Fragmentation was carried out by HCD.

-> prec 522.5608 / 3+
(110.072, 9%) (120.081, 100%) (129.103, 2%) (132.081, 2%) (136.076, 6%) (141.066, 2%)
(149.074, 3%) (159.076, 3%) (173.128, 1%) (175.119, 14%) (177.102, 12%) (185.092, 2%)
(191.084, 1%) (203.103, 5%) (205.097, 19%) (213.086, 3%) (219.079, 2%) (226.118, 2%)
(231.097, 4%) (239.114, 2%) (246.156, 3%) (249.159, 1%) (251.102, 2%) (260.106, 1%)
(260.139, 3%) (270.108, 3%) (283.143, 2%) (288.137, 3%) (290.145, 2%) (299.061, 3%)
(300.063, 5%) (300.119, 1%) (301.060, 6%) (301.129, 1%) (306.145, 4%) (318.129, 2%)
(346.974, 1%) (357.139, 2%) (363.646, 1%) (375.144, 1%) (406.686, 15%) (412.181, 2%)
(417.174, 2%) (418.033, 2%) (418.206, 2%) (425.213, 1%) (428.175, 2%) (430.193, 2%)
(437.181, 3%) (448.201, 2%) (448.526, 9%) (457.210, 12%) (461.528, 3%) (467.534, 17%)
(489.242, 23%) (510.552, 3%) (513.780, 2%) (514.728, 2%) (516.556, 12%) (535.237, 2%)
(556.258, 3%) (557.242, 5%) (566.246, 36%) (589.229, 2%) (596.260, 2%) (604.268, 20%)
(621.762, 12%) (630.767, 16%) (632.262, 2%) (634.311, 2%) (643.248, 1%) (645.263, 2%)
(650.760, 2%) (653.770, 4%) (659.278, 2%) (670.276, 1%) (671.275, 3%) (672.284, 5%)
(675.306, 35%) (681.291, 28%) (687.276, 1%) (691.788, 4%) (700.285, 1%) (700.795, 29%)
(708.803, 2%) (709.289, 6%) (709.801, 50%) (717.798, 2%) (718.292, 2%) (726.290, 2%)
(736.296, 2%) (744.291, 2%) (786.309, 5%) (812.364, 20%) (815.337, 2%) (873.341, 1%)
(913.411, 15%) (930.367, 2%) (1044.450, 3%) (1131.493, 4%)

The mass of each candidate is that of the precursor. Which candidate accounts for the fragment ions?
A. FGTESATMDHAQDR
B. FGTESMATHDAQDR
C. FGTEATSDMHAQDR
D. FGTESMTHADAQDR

D

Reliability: very strong
Labelled peaks:
ion	m/z
y1+ +R	175.119
y2+ +D	290.145
y3+ +Q	418.206
y4+ +A	489.242
y5+ +D	604.268
y6+ +A	675.306
y7+ +H	812.364
y7++	406.686
y8+ +T	913.411
y8++	457.210
y9+ +M	1044.450
y10+ +S	1131.493
y10++	566.246
y11++ +E	630.767
y12++ +T	681.291
y13++ +G	709.801
b2+ +FG	205.097
b3+ +T	306.145
y8-H2O++	448.201
y10-H2O++	557.242
y11-H2O++	621.762
y12-H2O++	672.284
y13-H2O++	700.795
b3-H2O+	288.137
b4-H2O+	417.174
b7-H2O+	736.296
b8-H2O++	437.181
b13-H2O++	687.276
a2+	177.102
p-H2O+++	516.556
GT-H2O internal	141.066
GT internal	159.076
SM-CO internal	191.084
TE-CO internal	203.103
TE-H2O internal	213.086
SM internal	219.079
TE internal	231.097
TH internal	239.114
TES-H2O internal	300.119
TES internal	318.129
imm(H)	110.072
imm(F)	120.081